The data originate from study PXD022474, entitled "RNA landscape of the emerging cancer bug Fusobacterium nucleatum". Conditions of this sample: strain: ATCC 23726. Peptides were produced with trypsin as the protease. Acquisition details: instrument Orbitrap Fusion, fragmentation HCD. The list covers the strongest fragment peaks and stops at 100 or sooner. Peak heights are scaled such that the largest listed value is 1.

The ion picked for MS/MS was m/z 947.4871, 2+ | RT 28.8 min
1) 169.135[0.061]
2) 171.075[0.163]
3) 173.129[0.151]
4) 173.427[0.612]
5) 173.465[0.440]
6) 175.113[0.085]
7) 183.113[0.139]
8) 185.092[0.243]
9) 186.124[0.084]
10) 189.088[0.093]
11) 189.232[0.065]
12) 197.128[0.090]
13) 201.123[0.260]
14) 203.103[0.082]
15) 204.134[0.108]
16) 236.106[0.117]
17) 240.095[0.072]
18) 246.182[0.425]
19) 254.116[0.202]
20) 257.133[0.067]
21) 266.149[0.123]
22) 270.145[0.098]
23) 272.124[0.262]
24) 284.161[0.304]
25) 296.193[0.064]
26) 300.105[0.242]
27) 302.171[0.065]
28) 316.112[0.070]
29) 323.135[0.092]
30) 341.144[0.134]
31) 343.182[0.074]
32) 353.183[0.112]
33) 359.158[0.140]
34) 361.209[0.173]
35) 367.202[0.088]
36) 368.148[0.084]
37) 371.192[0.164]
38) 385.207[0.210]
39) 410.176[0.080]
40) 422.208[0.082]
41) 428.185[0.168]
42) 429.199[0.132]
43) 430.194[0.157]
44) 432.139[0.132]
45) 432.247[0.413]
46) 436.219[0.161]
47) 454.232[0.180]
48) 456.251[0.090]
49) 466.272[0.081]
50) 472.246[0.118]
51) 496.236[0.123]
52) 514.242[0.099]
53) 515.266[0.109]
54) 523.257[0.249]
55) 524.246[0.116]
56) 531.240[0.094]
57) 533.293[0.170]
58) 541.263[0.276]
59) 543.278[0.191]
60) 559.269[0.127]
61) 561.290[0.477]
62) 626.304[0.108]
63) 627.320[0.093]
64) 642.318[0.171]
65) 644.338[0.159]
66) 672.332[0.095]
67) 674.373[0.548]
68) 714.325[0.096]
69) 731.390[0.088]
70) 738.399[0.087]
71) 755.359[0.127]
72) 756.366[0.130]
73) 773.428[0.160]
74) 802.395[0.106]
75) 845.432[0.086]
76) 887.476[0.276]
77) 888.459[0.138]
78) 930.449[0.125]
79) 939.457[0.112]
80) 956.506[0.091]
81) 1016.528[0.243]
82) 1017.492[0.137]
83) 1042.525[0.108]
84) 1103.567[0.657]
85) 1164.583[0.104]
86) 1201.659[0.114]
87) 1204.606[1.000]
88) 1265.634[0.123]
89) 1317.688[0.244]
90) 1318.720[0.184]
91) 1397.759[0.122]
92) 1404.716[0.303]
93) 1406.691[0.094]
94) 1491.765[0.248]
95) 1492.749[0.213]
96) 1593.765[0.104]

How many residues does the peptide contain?
Length: 18 residues.

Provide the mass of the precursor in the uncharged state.
The expression (m/z − 1.00728) × 2 evaluates to 1892.960 Da.

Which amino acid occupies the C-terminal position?
Lysine (K).

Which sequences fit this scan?
LSTTSSLTSENVLEADVK, confident, 99%

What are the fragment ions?
1204.606 is y11; 1103.567 is y10; 674.373 is y6; 561.290 is y5; 246.182 is y2; 432.247 is y4; 284.161 is b3-18; 1404.716 is y13; 887.476 is y8; 201.123 is b2; 1491.765 is y14; 1317.688 is y12; 185.092 is int TT-18; 1016.528 is y9; 385.207 is b4-18; 543.278 is y5-18; 361.209 is y3; 171.075 is int ST-18; 430.194 is int SENV; 173.129 is a2; 183.113 is b2-18; 429.199 is int LEAD; 559.269 is b6-18; 472.246 is b5-18; 189.088 is int ST; 203.103 is int TT; 316.112 is int EAD; 302.171 is b3

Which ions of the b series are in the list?
b2 and b3.

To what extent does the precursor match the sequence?
The computed m/z is 947.4862; the error is therefore +0.9 ppm.

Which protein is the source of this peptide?
Efflux transporter, RND family, MFP subunit (HMPREF0397_1343, D5RDQ8), residues 244 to 261.